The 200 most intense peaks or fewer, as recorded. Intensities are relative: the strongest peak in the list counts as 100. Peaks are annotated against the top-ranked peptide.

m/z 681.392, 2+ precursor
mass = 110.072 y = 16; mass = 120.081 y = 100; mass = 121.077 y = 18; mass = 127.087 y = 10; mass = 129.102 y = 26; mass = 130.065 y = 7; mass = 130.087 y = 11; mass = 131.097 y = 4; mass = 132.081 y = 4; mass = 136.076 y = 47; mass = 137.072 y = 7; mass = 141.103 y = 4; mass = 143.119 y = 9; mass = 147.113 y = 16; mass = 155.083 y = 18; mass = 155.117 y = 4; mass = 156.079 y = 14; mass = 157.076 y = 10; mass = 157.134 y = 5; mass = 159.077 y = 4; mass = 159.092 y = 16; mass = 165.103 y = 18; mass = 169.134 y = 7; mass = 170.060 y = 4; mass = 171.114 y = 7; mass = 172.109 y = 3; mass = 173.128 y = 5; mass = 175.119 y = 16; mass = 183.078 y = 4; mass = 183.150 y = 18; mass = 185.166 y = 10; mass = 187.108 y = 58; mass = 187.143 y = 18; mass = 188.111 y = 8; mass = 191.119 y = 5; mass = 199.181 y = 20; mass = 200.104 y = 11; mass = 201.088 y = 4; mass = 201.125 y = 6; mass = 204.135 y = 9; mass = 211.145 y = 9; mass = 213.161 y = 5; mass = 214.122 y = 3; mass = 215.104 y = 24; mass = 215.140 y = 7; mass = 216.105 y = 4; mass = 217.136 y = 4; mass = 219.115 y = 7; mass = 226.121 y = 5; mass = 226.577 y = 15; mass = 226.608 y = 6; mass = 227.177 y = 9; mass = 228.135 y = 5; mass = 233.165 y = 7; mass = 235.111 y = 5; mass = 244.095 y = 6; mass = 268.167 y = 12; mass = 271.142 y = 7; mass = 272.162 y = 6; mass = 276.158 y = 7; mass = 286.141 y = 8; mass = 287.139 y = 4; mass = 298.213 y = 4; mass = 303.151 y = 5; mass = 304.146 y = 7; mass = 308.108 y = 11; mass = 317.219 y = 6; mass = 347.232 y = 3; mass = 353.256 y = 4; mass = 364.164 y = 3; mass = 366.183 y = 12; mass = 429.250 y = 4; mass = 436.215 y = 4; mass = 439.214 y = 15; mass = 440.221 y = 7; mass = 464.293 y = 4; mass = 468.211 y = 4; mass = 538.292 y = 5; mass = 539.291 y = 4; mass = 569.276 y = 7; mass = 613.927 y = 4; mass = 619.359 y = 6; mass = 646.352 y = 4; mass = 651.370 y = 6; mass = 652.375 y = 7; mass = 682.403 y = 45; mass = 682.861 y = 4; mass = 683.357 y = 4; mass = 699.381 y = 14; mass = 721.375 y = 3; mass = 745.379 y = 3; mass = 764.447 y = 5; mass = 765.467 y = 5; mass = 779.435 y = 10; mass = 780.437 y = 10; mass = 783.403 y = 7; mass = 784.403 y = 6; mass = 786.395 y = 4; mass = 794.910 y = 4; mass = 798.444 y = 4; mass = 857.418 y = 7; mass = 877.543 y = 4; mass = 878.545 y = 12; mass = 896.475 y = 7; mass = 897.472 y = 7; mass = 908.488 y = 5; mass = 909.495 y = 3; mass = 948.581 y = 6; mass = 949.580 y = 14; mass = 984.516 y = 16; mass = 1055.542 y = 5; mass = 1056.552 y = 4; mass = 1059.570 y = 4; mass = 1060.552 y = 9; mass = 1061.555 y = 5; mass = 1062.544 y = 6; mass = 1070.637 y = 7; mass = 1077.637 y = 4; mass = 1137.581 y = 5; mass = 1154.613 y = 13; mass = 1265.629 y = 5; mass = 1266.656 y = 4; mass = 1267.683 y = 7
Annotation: 147.113 = y1, 276.158 = y2, 439.214 = y3, 538.292 = y4, 651.370 = y5, 764.447 = y6, 877.543 = y7, 948.581 = y8, 215.104 = b2, 286.141 = b3, 129.102 = y1-H2O, 130.087 = y1-NH3, 468.211 = b5-NH3, 187.108 = a2, 271.142 = int(AQA), 298.213 = int(ALL), 136.076 = Imm-Y, 188.111 = a2 13C, 216.105 = b2 13C, 440.221 = y3 13C
Proposed peptides:
1) DVAQALLLVYEK (very high)
Modified residues: none
Formula: C63H104N14O19
Bond coverage: 10 of 11
Neutral mass: 1360.769 Da
Residues the ladder does not order: D1-V2

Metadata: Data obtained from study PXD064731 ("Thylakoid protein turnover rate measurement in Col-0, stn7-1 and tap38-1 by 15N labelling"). The analysed material came from Arabidopsis thaliana. Experimental condition: strain: Col-0; genotype: wild type; treatment: 15N metabolic labelling. The protein sample was treated with trypsin for digestion. The spectra come from Orbitrap Exploris 240, and fragmentation was by HCD.